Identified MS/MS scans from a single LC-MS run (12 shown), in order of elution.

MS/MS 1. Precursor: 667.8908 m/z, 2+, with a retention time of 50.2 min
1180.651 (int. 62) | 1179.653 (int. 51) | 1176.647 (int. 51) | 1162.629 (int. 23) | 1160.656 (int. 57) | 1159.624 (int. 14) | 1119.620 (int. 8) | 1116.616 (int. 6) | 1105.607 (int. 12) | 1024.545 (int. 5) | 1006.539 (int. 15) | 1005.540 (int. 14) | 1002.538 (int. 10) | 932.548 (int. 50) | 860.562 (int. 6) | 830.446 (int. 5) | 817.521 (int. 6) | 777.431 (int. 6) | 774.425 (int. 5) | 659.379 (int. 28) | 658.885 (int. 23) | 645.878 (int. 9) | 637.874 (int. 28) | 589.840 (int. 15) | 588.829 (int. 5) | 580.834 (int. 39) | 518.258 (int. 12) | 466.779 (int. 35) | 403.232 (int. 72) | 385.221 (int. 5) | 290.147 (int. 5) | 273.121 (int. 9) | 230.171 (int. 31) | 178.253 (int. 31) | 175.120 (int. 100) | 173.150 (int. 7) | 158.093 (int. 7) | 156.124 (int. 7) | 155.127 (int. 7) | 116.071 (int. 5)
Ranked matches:
1. [TMT6plex]-TK[TMT6plex]EDIDR, probability 0.85
2. something else, probability 0.15
PTMs: a TMT 6/10/11-plex tag on the N-terminus and a TMT 6/10/11-plex tag on K2
Chemical formula: C51[13C]8H101N13[15N]2O19
Calculated monoisotopic mass: 1333.7607 Da
Cleavages seen: 4 of 6
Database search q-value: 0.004
Measured neutral mass: 1333.767 Da
Labelled peaks: y1 at 175.12, y3 at 403.23, b6 at 1160.66, b4 at 932.55, b6++ at 580.83, b4++ at 466.78, tag ion at 230.17, precursor-NH3++ at 659.38, precursor-H2O++ at 658.89, y4 at 518.26, y2-NH3 at 273.12, y1-NH3 at 158.09, b3 at 817.52, y3-H2O at 385.22, y2 at 290.15

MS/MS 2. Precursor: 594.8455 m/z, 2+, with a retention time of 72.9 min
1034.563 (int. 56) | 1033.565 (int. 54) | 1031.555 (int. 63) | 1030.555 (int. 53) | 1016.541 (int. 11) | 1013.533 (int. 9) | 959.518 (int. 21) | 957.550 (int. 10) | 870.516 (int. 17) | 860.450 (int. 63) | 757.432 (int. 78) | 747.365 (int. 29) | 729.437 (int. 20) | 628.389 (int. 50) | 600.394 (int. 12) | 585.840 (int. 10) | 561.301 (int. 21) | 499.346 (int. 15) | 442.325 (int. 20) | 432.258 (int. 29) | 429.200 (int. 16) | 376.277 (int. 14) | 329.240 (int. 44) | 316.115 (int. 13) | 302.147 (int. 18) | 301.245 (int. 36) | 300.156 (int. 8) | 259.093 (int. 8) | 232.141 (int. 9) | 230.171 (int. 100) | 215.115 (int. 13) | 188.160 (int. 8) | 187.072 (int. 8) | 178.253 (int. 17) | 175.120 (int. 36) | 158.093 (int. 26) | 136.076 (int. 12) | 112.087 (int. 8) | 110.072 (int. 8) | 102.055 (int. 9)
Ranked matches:
1. [TMT6plex]-VLGEEISGR, probability 0.99
PTMs: a TMT 6/10/11-plex tag on the N-terminus
Chemical formula: C48[13C]4H90N13[15N]O17
Calculated monoisotopic mass: 1187.6713 Da
Cleavages seen: 8 of 8
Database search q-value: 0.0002
Measured neutral mass: 1187.676 Da
Labelled peaks: tag ion at 230.17, b5 at 757.43, y8 at 860.45, b4 at 628.39, b1 at 329.24, a1 at 301.25, y1 at 175.12, y4 at 432.26, y7 at 747.37, y1-NH3 at 158.09, y5 at 561.30, a5 at 729.44, b2 at 442.33, y3-NH3 at 302.15, b6 at 870.52, internal LGEE at 429.20, b3 at 499.35, y2-NH3 at 215.12, internal GEE at 316.12, a4 at 600.39, b7 at 957.55, precursor-H2O++ at 585.84, y2 at 232.14, imm(E) at 102.06, internal LGE at 300.16, internal GE at 187.07, imm(R-NH3) at 112.09, internal EE at 259.09

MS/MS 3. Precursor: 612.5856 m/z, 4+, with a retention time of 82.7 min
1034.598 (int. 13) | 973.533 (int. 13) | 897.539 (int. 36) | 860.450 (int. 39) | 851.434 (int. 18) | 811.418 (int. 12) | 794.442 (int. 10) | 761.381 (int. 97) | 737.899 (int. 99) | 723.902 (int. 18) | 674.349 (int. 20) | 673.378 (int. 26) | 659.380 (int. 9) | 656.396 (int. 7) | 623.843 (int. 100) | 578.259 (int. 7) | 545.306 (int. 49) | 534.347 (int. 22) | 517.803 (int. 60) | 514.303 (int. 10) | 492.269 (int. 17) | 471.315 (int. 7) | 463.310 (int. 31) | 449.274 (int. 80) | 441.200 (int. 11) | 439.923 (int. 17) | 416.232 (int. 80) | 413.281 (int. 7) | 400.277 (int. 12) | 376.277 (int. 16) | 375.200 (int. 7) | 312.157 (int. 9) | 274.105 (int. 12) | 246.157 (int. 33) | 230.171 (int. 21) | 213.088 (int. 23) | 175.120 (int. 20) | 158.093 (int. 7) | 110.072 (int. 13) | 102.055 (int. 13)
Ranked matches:
1. [TMT6plex]-SLRPVDHPDVEIVSEGLEAR, probability 0.99
PTMs: a TMT 6/10/11-plex tag on the N-terminus
Chemical formula: C103[13C]4H176N29[15N]O35
Calculated monoisotopic mass: 2446.3019 Da
Cleavages seen: 12 of 19
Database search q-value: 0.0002
Measured neutral mass: 2446.313 Da
Labelled peaks: b9++ at 623.84, b11++ at 737.90, y7 at 761.38, b6++ at 449.27, b9+++ at 416.23, b7++ at 517.80, y5 at 545.31, y8 at 860.45, b6 at 897.54, y2 at 246.16, b10++ at 673.38, internal PD at 213.09, tag ion at 230.17, y6 at 674.35, y1 at 175.12, b11+++ at 492.27, imm(E) at 102.06, b7 at 1034.60, imm(H) at 110.07, y9 at 973.53, internal SEG at 274.11, internal PDVE at 441.20, b12++ at 794.44, internal PVD at 312.16, y1-NH3 at 158.09, y3 at 375.20

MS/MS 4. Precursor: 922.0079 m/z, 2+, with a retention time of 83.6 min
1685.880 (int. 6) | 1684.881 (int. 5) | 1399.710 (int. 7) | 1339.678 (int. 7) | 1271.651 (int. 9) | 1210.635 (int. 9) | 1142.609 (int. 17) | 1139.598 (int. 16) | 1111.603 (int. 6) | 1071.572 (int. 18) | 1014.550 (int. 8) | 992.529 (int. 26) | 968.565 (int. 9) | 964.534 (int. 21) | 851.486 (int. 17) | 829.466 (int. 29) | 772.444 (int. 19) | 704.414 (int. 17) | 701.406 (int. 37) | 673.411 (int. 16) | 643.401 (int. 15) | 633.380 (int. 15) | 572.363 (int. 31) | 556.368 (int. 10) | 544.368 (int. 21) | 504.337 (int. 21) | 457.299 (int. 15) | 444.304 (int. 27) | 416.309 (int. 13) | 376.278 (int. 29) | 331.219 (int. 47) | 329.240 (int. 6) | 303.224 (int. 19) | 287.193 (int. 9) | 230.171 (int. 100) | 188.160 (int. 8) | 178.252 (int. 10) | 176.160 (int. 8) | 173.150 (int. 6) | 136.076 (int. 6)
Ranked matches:
1. [TMT6plex]-TIQEAGYFAEQK[TMT6plex], probability 0.99
PTMs: a TMT 6/10/11-plex tag on the N-terminus and a TMT 6/10/11-plex tag on K12
Chemical formula: C78[13C]8H133N17[15N]2O25
Calculated monoisotopic mass: 1841.9929 Da
Cleavages seen: 11 of 11
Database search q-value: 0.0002
Measured neutral mass: 1842.001 Da
Labelled peaks: tag ion at 230.17, b1 at 331.22, b4 at 701.41, b3 at 572.36, y1 at 376.28, b6 at 829.47, b2 at 444.30, b7 at 992.53, y2 at 504.34, a7 at 964.53, a3 at 544.37, a1 at 303.22, b5 at 772.44, y7 at 1071.57, y8 at 1142.61, y5 at 851.49, y4 at 704.41, a4 at 673.41, b8 at 1139.60, y3 at 633.38, a2 at 416.31, b9 at 1210.64, y9 at 1271.65, y6 at 1014.55, y10 at 1399.71, b10 at 1339.68, a8 at 1111.60, imm(Y) at 136.08

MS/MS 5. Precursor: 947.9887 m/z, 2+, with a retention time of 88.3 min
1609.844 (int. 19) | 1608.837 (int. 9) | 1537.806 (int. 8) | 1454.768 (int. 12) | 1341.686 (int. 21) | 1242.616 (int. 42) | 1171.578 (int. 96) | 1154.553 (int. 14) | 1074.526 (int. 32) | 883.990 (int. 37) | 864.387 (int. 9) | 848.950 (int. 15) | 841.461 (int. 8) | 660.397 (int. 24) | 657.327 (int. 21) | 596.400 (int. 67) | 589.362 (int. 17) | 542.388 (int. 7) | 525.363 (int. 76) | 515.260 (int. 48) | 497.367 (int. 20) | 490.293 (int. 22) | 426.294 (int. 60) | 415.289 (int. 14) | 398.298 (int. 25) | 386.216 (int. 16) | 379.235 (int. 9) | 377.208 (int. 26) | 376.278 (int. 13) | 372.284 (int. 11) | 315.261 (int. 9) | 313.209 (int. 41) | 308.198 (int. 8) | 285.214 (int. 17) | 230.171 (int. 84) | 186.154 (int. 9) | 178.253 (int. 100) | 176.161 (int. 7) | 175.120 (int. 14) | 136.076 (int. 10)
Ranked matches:
1. [TMT6plex]-M[Oxidation]LVAPPLAYDEQM[Oxidation]R, probability 0.90
PTMs: a TMT 6/10/11-plex tag on the N-terminus, oxidation on M1 and oxidation on M13
Chemical formula: C80[13C]4H136N19[15N]O25S2
Calculated monoisotopic mass: 1893.9531 Da
Cleavages seen: 5 of 13
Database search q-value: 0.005
Measured neutral mass: 1893.963 Da
Labelled peaks: y10-CH4SO at 1171.58, tag ion at 230.17, b3-CH4SO at 525.36, b4-CH4SO at 596.40, b2-CH4SO at 426.29, y4-CH4SO at 515.26, y11-CH4SO at 1242.62, y9-CH4SO at 1074.53, b1 at 377.21, b4 at 660.40, b2 at 490.29, y12-CH4SO at 1341.69, b3 at 589.36, y3-CH4SO at 386.22, y1 at 175.12, y13-CH4SO at 1454.77, imm(Y) at 136.08, y7-CH4SO at 864.39

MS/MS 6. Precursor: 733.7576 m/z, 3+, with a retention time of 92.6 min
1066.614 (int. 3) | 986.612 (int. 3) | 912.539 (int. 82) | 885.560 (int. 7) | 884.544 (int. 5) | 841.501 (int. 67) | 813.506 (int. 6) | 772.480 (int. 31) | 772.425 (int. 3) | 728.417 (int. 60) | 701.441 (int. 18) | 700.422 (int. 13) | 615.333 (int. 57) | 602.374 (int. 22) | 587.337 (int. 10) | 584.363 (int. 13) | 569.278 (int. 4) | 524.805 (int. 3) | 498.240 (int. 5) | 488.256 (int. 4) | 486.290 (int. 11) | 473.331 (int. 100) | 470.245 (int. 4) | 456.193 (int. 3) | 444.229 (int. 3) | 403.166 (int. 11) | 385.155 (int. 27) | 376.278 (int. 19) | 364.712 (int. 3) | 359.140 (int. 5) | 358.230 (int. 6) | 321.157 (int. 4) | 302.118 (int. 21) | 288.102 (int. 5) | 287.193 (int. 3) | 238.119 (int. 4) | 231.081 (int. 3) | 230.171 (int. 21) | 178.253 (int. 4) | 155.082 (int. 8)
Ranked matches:
1. [TMT6plex]-GAQEILAPGM[Oxidation]TIAVEPK[TMT6plex], probability 0.99
PTMs: a TMT 6/10/11-plex tag on the N-terminus, oxidation on M10 and a TMT 6/10/11-plex tag on K17
Chemical formula: C92[13C]8H169N21[15N]2O29S
Calculated monoisotopic mass: 2198.2386 Da
Cleavages seen: 15 of 16
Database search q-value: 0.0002
Measured neutral mass: 2198.251 Da
Labelled peaks: y2 at 473.33, b7 at 912.54, b6 at 841.50, b5 at 728.42, b4 at 615.33, y5 at 772.48, y3 at 602.37, internal PGM[Oxidation] at 302.12, tag ion at 230.17, y1 at 376.28, y4 at 701.44, y3-H2O at 584.36, a5 at 700.42, internal PGM[Oxidation]T at 403.17, b3 at 486.29, a4 at 587.34, internal PG at 155.08, y6 at 885.56, a6 at 813.51, b2 at 358.23, a7 at 884.54, y7 at 986.61, b9 at 1066.61, b1 at 287.19

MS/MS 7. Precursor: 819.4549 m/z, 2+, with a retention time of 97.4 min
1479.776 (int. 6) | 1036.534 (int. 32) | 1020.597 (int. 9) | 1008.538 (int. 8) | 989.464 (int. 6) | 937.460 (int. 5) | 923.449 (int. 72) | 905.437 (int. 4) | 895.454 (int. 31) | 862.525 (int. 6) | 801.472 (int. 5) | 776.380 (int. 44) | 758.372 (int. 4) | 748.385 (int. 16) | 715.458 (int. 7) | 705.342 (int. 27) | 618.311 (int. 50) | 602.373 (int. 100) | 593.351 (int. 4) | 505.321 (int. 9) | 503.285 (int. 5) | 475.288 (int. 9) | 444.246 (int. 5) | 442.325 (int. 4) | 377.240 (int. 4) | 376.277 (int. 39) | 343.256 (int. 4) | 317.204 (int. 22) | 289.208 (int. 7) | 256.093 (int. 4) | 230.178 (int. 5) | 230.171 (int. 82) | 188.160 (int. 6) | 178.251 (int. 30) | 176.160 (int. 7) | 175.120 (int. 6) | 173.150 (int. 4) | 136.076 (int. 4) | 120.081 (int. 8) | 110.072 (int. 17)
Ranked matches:
1. [TMT6plex]-SWDSAFIPEK[TMT6plex], probability 0.99
PTMs: a TMT 6/10/11-plex tag on the N-terminus and a TMT 6/10/11-plex tag on K10
Chemical formula: C71[13C]8H118N14[15N]2O21
Calculated monoisotopic mass: 1636.8867 Da
Cleavages seen: 9 of 9
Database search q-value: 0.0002
Measured neutral mass: 1636.895 Da
Labelled peaks: y3 at 602.37, tag ion at 230.17, b6 at 923.45, b3 at 618.31, b5 at 776.38, y1 at 376.28, b7 at 1036.53, a6 at 895.45, b4 at 705.34, b1 at 317.20, a5 at 748.39, a2 at 475.29, y7 at 1020.60, y2 at 505.32, a7 at 1008.54, imm(F) at 120.08, y4 at 715.46, a1 at 289.21, y5 at 862.53, b2 at 503.29, b6-H2O at 905.44, b5-H2O at 758.37

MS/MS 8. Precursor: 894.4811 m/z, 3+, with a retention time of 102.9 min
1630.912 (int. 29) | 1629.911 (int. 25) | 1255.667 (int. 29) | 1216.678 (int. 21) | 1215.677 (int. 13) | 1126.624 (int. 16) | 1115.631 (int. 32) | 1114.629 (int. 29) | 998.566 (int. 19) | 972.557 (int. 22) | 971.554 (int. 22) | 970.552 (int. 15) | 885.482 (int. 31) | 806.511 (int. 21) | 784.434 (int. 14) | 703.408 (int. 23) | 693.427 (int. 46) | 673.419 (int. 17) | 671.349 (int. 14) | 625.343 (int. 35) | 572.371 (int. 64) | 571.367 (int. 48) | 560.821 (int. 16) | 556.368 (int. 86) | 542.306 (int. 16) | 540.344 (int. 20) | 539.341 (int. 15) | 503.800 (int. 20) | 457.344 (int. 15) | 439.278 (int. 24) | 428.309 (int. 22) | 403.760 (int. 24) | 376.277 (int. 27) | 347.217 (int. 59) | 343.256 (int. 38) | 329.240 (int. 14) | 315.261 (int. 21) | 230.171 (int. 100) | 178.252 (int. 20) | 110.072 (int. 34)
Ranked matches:
1. [TMT6plex]-VVQHLAENEIEQLTLEM[Oxidation]ANVR, probability 0.90
PTMs: a TMT 6/10/11-plex tag on the N-terminus and oxidation on M17
Chemical formula: C112[13C]4H194N31[15N]O38S
Calculated monoisotopic mass: 2680.4057 Da
Cleavages seen: 9 of 20
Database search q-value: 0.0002
Measured neutral mass: 2680.421 Da
Labelled peaks: tag ion at 230.17, b3 at 556.37, b4++ at 347.22, b4 at 693.43, b9++ at 625.34, imm(H) at 110.07, y8-CH4SO at 885.48, y11-CH4SO at 1255.67, b5++ at 403.76, b6++ at 439.28, b2 at 428.31, b5 at 806.51, b7++ at 503.80, y9-CH4SO at 998.57, b8++ at 560.82, y10-CH4SO at 1126.62, y5-CH4SO at 542.31, b3-NH3 at 539.34, b1 at 329.24, y6-CH4SO at 671.35, y7-CH4SO at 784.43

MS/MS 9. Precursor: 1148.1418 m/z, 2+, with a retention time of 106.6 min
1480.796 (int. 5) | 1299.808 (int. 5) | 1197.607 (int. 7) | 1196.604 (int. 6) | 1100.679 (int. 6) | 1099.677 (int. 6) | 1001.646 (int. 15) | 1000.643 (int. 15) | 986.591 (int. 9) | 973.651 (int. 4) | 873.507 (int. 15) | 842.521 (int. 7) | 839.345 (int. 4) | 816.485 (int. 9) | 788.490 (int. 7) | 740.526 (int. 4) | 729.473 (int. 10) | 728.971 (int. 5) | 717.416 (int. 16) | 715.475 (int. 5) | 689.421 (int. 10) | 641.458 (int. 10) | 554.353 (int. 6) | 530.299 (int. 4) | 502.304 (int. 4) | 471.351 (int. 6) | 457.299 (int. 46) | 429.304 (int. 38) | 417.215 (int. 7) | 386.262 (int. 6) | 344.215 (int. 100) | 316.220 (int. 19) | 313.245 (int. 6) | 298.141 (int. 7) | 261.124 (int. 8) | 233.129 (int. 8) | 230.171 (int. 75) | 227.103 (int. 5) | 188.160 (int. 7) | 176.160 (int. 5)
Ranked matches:
1. [TMT6plex]-NLPYVGILK[TMT6plex]PEAYSSEG, probability 0.99
PTMs: a TMT 6/10/11-plex tag on the N-terminus and a TMT 6/10/11-plex tag on K9
Chemical formula: C100[13C]8H169N21[15N]2O31
Calculated monoisotopic mass: 2294.2564 Da
Cleavages seen: 9 of 16
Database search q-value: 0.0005
Measured neutral mass: 2294.269 Da
Labelled peaks: b1 at 344.22, tag ion at 230.17, b2 at 457.30, a2 at 429.30, a1 at 316.22, b4 at 717.42, b6 at 873.51, internal GILK[TMT6plex] at 641.46, a4 at 689.42, b5 at 816.49, b7 at 986.59, internal PY-CO at 233.13, internal PY at 261.12, internal PEA at 298.14, a5 at 788.49, internal PYVG at 417.22, y9 isotope at 1197.61, y9 at 1196.60, b8 isotope at 1100.68, b8 at 1099.68, internal LK[TMT6plex] at 471.35, b3 at 554.35, b9++ at 728.97, internal PE at 227.10, internal PYVGI at 530.30, y8 at 839.35

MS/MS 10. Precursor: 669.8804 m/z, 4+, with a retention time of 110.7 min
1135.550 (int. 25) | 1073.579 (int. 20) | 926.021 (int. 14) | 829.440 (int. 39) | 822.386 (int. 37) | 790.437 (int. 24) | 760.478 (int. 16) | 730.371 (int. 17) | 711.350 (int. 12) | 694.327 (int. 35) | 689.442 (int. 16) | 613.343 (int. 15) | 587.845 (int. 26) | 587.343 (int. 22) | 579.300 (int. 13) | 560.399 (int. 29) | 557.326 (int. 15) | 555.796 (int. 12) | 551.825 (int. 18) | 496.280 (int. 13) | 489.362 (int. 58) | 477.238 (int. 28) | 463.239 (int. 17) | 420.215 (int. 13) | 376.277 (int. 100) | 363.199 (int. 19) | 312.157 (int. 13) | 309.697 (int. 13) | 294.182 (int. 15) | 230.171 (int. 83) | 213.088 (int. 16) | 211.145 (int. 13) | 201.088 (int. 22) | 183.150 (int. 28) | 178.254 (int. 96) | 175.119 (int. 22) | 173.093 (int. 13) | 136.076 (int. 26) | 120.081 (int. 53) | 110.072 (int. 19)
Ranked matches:
1. [TMT6plex]-VM[Oxidation]AVGSLTSNPITVETAAEALK[TMT6plex], probability 0.90
PTMs: a TMT 6/10/11-plex tag on the N-terminus, oxidation on M2 and a TMT 6/10/11-plex tag on K22
Chemical formula: C111[13C]8H204N26[15N]2O38S
Calculated monoisotopic mass: 2675.4821 Da
Cleavages seen: 6 of 21
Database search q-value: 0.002
Measured neutral mass: 2675.492 Da
Labelled peaks: y1 at 376.28, tag ion at 230.17, y2 at 489.36, y3 at 560.40, b6 at 790.44, y4 at 689.44, y5 at 760.48

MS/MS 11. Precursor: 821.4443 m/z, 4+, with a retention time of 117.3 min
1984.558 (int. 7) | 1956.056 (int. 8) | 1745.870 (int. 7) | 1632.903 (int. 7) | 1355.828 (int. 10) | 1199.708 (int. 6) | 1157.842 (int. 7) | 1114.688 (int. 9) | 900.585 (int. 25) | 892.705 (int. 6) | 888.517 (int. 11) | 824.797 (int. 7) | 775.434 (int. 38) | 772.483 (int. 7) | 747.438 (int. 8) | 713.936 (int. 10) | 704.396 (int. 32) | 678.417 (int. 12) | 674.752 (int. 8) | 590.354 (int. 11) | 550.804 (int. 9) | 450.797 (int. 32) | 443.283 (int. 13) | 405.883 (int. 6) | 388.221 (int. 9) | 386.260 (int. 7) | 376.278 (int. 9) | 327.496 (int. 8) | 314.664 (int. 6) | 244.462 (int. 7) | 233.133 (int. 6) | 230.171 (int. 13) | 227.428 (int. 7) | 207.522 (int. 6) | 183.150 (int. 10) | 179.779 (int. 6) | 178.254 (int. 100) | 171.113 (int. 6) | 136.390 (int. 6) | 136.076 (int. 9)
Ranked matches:
1. [TMT6plex]-GVGFNALTEAYEDM[Oxidation]IAAGIVDPAK[TMT6plex]VTR, probability 0.90
PTMs: a TMT 6/10/11-plex tag on the N-terminus, oxidation on M14 and a TMT 6/10/11-plex tag on K24
Chemical formula: C140[13C]8H238N34[15N]2O45S
Calculated monoisotopic mass: 3281.7372 Da
Cleavages seen: 10 of 26
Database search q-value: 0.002
Measured neutral mass: 3281.748 Da
Labelled peaks: b6 at 775.43, y6++ at 450.80, b5 at 704.40, y6 at 900.59, tag ion at 230.17, b3 at 443.28, y11++ at 678.42, b7 at 888.52, b4 at 590.35, y11 at 1355.83, y12++ at 713.94, y8 at 1114.69, imm(Y) at 136.08, a6 at 747.44, b2 at 386.26, internal GI at 171.11

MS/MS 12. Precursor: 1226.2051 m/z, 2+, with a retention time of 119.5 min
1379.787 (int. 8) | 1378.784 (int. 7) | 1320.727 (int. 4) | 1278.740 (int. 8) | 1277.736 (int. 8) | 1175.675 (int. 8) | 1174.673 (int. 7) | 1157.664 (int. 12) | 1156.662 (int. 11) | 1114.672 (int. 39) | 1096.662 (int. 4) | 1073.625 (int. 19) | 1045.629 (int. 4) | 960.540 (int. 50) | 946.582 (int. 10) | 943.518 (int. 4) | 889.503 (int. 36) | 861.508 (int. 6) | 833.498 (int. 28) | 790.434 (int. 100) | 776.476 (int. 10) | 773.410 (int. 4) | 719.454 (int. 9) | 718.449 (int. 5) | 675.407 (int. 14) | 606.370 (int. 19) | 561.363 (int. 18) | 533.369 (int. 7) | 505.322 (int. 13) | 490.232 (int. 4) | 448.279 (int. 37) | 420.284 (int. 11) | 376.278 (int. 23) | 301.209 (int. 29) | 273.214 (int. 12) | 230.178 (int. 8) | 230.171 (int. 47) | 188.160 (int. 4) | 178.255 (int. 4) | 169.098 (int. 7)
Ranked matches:
1. [TMT6plex]-AFLNDVAITYPAIGGLTEK[TMT6plex], probability 0.99
PTMs: a TMT 6/10/11-plex tag on the N-terminus and a TMT 6/10/11-plex tag on K19
Chemical formula: C108[13C]8H185N23[15N]2O32
Calculated monoisotopic mass: 2450.3827 Da
Cleavages seen: 17 of 18
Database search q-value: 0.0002
Measured neutral mass: 2450.396 Da
Labelled peaks: b5 at 790.43, b7 at 960.54, tag ion at 230.17, y9 at 1114.67, b2 at 448.28, b6 at 889.50, b1 at 301.21, y6 at 833.50, y1 at 376.28, y3 at 606.37, b8 at 1073.63, b3 at 561.36, b4 at 675.41, y2 at 505.32, a1 at 273.21, b9-H2O isotope at 1157.66, b9-H2O at 1156.66, a2 at 420.28, y7 at 946.58, y5 at 776.48, y4 at 719.45, y10 isotope at 1278.74, y11 isotope at 1379.79, y10 at 1277.74, b9 isotope at 1175.68, y11 at 1378.78, internal PA at 169.10, a3 at 533.37, b9 at 1174.67, a6 at 861.51, b7-NH3 at 943.52, y9-H2O at 1096.66, internal FLND at 490.23, b5-NH3 at 773.41, a8 at 1045.63

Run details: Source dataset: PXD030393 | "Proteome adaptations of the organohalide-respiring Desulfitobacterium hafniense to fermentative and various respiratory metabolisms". Species of origin: Desulfitobacterium hafniense DCB-2. Desulfitobacterium hafniense strain DCB-2 was grown in six conditions (pyruvate fermentation and five respiratory combinations of electron donors: pyruvate, lactate, H2; and acceptors: fumarate, the organohalide 3-chloro-4-hydroxyphenylacetate) to identify proteins linked to each energy metabolism. Triplicate cultures (18 samples) were split over two TMT10plex sets with a pooled bridge channel, each set fractionated into 12 OFF-Gel fractions. Experimental condition: strain: DCB-2; material: cells; extract: OFF-Gel peptide fraction; fraction: 02. Peptides were produced with trypsin as the protease. Fragment spectra were generated by HCD and measured on Orbitrap Fusion Lumos.